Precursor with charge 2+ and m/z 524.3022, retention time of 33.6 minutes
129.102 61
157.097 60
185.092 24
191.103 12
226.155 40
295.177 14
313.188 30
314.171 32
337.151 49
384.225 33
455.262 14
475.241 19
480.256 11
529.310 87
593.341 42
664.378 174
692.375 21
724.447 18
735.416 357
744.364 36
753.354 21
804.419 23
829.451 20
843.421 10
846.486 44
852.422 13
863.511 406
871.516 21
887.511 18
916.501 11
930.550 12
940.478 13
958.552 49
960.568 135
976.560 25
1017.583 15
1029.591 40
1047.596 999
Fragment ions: {"y4": 480.26, "y5": 593.34, "y6": 664.38, "y7": 735.42, "y8": 863.51, "y9": 960.57, "b2": 185.09, "b3": 313.19, "b4": 384.23, "b5": 455.26, "b7": 724.45, "b8": 887.51, "b9": 958.55, "y8-17": 846.49, "b3-18": 295.18, "a2": 157.10, "a9": 930.55, "parent": 1047.60, "int(PK)": 226.16}
Best candidate: SPKAALRYAA (99%)
Formula: C47H78N14O13 | Calculated mass: 1046.5873 Da | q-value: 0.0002 | Protein: Coatomer subunit gamma-1 (COPG1, Q9Y678) | Residues: 298-307 | Protein's organism: Homo sapiens | Residues the ladder does not order: none

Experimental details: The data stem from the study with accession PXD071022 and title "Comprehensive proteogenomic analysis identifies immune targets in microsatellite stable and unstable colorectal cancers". The sample was taken from Homo sapiens. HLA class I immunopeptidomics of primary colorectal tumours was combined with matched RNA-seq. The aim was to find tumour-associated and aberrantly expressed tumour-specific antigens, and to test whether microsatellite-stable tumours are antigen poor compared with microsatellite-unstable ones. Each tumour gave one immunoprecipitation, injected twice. The sample: material: primary tumor tissue (large intestine); clinical group: mucinous adenocarcinoma; extract: HLA class I peptides (W6/32 immunoprecipitation). Digestion protocol: none (no protease). Mass spectrometer: Orbitrap Ascend.